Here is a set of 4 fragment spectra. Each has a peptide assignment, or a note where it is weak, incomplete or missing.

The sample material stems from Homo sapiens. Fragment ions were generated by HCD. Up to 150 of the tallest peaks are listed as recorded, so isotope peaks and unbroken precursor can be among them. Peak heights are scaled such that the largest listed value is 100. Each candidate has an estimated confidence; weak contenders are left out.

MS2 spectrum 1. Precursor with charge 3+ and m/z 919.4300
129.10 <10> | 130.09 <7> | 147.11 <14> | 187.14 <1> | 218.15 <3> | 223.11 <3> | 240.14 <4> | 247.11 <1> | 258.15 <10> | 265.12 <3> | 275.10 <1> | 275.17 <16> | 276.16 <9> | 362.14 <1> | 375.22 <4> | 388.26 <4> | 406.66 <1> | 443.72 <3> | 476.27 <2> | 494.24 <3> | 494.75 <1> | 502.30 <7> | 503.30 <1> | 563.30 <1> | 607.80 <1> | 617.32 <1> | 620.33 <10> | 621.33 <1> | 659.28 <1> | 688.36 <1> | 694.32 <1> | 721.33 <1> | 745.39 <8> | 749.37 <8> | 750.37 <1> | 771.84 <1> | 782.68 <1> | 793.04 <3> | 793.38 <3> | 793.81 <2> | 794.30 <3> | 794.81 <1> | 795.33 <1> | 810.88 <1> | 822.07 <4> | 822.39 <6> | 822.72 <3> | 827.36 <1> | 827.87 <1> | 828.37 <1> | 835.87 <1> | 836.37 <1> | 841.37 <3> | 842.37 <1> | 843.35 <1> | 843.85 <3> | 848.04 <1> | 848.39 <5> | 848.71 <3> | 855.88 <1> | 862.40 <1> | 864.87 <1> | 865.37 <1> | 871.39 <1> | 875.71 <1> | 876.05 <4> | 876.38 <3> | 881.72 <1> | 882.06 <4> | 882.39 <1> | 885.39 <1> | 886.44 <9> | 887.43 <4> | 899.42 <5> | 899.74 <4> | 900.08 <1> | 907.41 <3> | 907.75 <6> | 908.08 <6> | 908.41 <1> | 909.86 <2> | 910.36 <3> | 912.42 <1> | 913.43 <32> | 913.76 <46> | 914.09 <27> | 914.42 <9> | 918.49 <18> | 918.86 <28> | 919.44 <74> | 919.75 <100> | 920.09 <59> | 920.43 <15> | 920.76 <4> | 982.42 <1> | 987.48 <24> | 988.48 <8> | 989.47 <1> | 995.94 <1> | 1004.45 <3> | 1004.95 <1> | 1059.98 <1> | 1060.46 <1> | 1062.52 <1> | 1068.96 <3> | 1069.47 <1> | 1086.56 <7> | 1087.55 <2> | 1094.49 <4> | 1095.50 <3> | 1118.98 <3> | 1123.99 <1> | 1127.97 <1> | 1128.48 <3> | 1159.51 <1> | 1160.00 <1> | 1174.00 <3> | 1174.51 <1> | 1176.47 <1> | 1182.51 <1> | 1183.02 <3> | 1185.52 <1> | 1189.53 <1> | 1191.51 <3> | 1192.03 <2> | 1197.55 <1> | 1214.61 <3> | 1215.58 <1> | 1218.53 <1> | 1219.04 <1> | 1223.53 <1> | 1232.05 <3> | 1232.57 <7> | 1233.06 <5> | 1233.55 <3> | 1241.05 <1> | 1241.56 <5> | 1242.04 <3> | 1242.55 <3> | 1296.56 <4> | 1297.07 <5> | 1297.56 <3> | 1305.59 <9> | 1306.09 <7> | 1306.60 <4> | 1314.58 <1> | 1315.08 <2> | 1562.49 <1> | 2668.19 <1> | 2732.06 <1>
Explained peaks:
m/z 147.11: y1
m/z 276.16: y2
m/z 375.22: y3
m/z 476.27: y4
m/z 563.30: y5
m/z 620.33: y6
m/z 749.37: y7
m/z 886.44: y8
m/z 443.72: y8²⁺
m/z 835.87: y14²⁺
m/z 1086.56: b8
m/z 862.40: b13²⁺
m/z 1004.45: b15²⁺
m/z 1068.96: b16²⁺
m/z 1191.51: b19²⁺
m/z 1241.05: b20²⁺
m/z 1305.59: b21²⁺
m/z 129.10: y1-H2O
m/z 130.09: y1-NH3
m/z 258.15: y2-H2O
m/z 827.36: y14-NH3²⁺
m/z 1241.56: y20-NH3²⁺
m/z 1232.57: b9-NH3
m/z 995.94: b15-NH3²⁺
m/z 1059.98: b16-H2O²⁺
m/z 1060.46: b16-NH3²⁺
m/z 1182.51: b19-H2O²⁺
m/z 1183.02: b19-NH3²⁺
m/z 1232.05: b20-H2O²⁺
m/z 1296.56: b21-H2O²⁺
m/z 913.43: precursor-H2O³⁺
m/z 750.37: y7 M+1
m/z 827.87: y14-NH3²⁺ M+1
m/z 828.37: y14-NH3²⁺ M+2
m/z 836.37: y14²⁺ M+1
m/z 913.76: precursor-H2O³⁺ M+1
m/z 914.09: precursor-H2O³⁺ M+2
m/z 914.42: precursor-H2O³⁺ M+3
m/z 1004.95: b15²⁺ M+1
m/z 1069.47: b16²⁺ M+1
m/z 1297.07: b21-H2O²⁺ M+1
m/z 1297.56: b21-H2O²⁺ M+2
m/z 1306.09: b21²⁺ M+1
m/z 1306.60: b21²⁺ M+2
Proposed sequence: EQWRSRRSYSC(+57.02)QVM(+15.99)HEGSTVEK [0.90]
Chemical formula: C113H178N38O39S2
Monoisotopic mass: 2755.2555 Da
Precursor mass error: +4.6 ppm
Backbone bonds with an ion: 10 of 21

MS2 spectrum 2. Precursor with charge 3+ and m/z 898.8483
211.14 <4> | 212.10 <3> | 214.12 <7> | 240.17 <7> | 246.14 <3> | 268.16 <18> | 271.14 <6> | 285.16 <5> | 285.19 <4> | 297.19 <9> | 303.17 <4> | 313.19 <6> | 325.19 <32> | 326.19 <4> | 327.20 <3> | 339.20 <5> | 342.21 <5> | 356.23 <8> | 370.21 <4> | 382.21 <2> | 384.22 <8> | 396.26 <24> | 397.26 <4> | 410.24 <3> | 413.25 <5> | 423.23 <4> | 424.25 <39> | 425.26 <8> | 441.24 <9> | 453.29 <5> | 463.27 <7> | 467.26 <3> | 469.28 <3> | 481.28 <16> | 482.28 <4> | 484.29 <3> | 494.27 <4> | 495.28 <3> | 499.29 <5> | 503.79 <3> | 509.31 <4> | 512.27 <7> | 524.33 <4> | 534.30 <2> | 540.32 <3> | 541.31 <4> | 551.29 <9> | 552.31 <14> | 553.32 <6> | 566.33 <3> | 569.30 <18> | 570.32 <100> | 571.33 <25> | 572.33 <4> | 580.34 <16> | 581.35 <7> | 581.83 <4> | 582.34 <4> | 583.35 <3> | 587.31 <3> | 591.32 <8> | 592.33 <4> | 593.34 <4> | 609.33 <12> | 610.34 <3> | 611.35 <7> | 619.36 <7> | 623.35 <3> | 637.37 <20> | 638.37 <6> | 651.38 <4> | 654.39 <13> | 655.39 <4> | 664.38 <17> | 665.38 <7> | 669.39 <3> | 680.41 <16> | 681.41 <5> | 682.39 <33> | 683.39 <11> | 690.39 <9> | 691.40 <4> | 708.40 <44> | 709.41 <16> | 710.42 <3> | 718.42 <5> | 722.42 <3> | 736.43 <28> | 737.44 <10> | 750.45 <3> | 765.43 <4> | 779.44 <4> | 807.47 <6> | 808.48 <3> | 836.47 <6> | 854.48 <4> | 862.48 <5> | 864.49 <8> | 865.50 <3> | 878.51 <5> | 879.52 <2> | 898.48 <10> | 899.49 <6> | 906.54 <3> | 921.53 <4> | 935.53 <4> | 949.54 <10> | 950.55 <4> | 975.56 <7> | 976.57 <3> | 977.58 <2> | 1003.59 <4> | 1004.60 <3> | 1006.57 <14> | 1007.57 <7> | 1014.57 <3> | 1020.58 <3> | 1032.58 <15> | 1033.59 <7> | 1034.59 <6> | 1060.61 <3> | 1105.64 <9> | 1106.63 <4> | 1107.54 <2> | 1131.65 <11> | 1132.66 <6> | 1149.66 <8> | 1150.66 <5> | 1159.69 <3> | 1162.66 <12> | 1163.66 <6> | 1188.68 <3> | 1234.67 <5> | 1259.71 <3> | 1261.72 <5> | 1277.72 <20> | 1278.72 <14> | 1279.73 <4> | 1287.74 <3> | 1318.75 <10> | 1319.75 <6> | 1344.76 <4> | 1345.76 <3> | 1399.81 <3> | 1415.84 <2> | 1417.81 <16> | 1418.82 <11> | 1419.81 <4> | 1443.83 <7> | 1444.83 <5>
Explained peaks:
m/z 246.14: y3
m/z 303.17: y4
m/z 570.32: y7
m/z 669.39: y8
m/z 854.48: y11
m/z 1277.72: y16
m/z 214.12: b3
m/z 271.14: b4
m/z 384.22: b5
m/z 441.24: b6
m/z 569.30: b8
m/z 682.39: b9
m/z 779.44: b10
m/z 836.47: b11
m/z 949.54: b12
m/z 1006.57: b13
m/z 1105.64: b14
m/z 1162.66: b15
m/z 1261.72: b16
m/z 1318.75: b17
m/z 1417.81: b18
m/z 285.16: y4-H2O
m/z 423.23: b6-H2O
m/z 494.27: b7-H2O
m/z 551.29: b8-H2O
m/z 664.38: b9-H2O
m/z 1399.81: b18-H2O
m/z 356.23: a5
m/z 541.31: a8
m/z 654.39: a9
m/z 268.16: internal-GIP
m/z 313.19: internal-AAGL
m/z 325.19: internal-GIPG
m/z 327.20: internal-GLGV
m/z 339.20: internal-AGIP
m/z 424.25: internal-PGLGV
m/z 481.28: internal-PGLGVG
m/z 326.19: internal-GIPG M+1
m/z 425.26: internal-PGLGV M+1
m/z 482.28: internal-PGLGVG M+1
m/z 571.33: y7 M+1
m/z 572.33: y7 M+2
m/z 655.39: a9 M+1
m/z 665.38: b9-H2O M+1
m/z 683.39: b9 M+1
m/z 950.55: b12 M+1
m/z 1007.57: b13 M+1
m/z 1163.66: b15 M+1
m/z 1278.72: y16 M+1
m/z 1279.73: y16 M+2
m/z 1319.75: b17 M+1
m/z 1418.82: b18 M+1
m/z 1419.81: b18 M+2
Proposed sequence: AAAGLGAGIPGLGVGVGVPGLGVGAGVPGLGVGA [0.99]
Chemical formula: C121H204N34O35
Monoisotopic mass: 2693.5228 Da
Precursor mass error: +0.1 ppm
Backbone bonds with an ion: 20 of 33

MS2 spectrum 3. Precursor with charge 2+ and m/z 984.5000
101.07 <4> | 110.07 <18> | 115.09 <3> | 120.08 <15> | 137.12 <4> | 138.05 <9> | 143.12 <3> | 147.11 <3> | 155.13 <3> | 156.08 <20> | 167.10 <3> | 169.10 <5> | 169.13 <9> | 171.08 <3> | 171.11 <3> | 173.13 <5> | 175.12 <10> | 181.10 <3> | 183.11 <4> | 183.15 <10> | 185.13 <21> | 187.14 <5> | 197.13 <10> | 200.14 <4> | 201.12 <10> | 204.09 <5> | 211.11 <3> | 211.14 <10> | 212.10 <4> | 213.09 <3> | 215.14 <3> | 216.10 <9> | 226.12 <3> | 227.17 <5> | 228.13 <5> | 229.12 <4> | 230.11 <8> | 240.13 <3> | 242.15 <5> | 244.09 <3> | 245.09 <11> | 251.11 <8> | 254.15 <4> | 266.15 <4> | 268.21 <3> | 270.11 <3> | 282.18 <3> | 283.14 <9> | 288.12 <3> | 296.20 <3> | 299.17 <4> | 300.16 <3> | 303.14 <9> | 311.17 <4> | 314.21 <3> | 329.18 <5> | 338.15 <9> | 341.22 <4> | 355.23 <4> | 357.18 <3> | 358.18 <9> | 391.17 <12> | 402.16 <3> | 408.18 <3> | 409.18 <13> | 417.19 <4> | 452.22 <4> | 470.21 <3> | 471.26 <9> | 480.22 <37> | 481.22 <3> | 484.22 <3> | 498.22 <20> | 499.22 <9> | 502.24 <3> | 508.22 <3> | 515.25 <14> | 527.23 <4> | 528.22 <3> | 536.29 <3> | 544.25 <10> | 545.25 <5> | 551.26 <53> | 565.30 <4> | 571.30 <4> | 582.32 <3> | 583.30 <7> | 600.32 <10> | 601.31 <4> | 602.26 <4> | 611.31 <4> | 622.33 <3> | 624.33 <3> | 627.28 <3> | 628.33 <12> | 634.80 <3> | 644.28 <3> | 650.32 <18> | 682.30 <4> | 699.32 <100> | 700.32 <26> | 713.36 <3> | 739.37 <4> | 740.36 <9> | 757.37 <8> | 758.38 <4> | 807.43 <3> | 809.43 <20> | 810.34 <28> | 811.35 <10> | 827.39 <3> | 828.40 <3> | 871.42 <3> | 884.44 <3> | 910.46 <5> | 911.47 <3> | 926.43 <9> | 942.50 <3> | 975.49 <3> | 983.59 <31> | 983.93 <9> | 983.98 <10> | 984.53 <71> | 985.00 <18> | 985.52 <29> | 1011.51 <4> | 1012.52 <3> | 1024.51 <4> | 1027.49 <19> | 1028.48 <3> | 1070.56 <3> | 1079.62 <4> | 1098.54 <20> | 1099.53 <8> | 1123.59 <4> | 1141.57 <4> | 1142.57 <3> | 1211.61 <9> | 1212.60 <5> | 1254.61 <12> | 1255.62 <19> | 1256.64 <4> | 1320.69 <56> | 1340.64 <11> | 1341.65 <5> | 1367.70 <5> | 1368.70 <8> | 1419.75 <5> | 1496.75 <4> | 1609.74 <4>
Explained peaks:
m/z 156.08: y1
m/z 303.14: y2
m/z 417.19: y3
m/z 602.26: y5
m/z 699.32: y6
m/z 827.39: y7
m/z 1027.49: y9
m/z 1098.54: y10
m/z 1211.61: y11
m/z 1340.64: y12
m/z 228.13: b2
m/z 299.17: b3
m/z 515.25: b5
m/z 628.33: b6
m/z 757.37: b7
m/z 528.22: y4-NH3
m/z 682.30: y6-NH3
m/z 810.34: y7-NH3
m/z 211.11: b2-NH3
m/z 498.22: b5-NH3
m/z 611.31: b6-NH3
m/z 739.37: b7-H2O
m/z 740.36: b7-NH3
m/z 1024.51: b10-H2O
m/z 1123.59: b11-H2O
m/z 200.14: a2
m/z 975.49: precursor-H2O²⁺
m/z 270.11: internal-ATN(+0.98)-H2O
m/z 283.14: internal-QPG
m/z 288.12: internal-ATN(+0.98)
m/z 311.17: internal-TVQ-H2O
m/z 329.18: internal-TVQ
m/z 402.16: internal-NATN(+0.98)
m/z 544.25: internal-PGQNF
m/z 101.07: Q immonium
m/z 110.07: H immonium
m/z 120.08: F immonium
m/z 499.22: b5-NH3 M+1
m/z 545.25: internal-PGQNF M+1
m/z 700.32: y6 M+1
m/z 1341.65: y12 M+1
Proposed sequence: LNATN(+0.98)IELATVQPGQNFH [0.85] or LN(+0.98)ATNIELATVQPGQNFH [0.10]
These differ only in where the modification sits.
Chemical formula: C86H134N24O29
Monoisotopic mass: 1966.9749 Da
Precursor mass error: +5.4 ppm
Backbone bonds with an ion: 13 of 17

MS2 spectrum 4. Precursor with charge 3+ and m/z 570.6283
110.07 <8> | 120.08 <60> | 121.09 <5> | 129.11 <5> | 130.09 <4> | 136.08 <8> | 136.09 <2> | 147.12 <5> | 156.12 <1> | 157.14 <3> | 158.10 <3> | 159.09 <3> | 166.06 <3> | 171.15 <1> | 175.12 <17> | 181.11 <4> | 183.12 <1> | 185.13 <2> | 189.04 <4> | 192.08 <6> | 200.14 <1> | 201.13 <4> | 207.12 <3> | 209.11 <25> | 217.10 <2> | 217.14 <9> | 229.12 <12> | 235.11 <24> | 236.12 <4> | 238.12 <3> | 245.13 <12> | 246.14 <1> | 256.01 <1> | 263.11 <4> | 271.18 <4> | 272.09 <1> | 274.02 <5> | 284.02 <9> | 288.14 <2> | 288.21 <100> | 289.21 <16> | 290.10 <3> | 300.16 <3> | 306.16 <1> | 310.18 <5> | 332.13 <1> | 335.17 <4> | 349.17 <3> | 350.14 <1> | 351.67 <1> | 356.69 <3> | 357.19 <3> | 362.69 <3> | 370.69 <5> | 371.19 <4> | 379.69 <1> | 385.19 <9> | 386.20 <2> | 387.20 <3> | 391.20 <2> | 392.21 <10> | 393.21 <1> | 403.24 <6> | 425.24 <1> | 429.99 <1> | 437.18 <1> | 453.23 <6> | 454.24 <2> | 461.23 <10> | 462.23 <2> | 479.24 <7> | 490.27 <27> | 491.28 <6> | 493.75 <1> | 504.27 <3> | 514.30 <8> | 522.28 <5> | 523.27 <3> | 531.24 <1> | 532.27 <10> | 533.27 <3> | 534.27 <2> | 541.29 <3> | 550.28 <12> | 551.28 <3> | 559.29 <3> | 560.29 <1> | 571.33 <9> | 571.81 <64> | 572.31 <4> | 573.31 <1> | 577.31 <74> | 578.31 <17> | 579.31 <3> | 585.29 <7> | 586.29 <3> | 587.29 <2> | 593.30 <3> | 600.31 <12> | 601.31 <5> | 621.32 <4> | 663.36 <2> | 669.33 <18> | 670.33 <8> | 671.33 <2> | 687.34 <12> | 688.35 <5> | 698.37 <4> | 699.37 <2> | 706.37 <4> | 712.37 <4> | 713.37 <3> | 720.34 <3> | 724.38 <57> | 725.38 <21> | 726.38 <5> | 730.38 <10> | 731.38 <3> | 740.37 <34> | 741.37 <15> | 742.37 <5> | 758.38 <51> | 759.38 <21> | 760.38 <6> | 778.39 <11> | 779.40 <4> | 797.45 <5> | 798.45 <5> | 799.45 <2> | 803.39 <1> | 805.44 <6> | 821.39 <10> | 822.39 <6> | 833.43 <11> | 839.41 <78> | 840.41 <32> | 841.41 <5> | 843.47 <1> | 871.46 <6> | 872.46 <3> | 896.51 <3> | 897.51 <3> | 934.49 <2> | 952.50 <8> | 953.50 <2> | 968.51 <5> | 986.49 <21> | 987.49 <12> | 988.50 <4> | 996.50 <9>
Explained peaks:
m/z 362.69: y6²⁺
m/z 986.49: b8
m/z 493.75: b8²⁺
m/z 158.10: y1-NH3
m/z 271.18: y2-NH3
m/z 559.29: y5-H2O
m/z 706.37: y6-H2O
m/z 821.39: y7-H2O
m/z 778.39: y13-NH3²⁺
m/z 968.51: b8-H2O
m/z 110.07: H immonium
m/z 120.08: F immonium
m/z 121.09: F immonium M+1
m/z 822.39: y7-H2O M+1
m/z 987.49: b8 M+1
m/z 988.50: b8 M+2
Proposed sequence: HPFFKTIDFSSDLR [0.60] or none of these [0.40]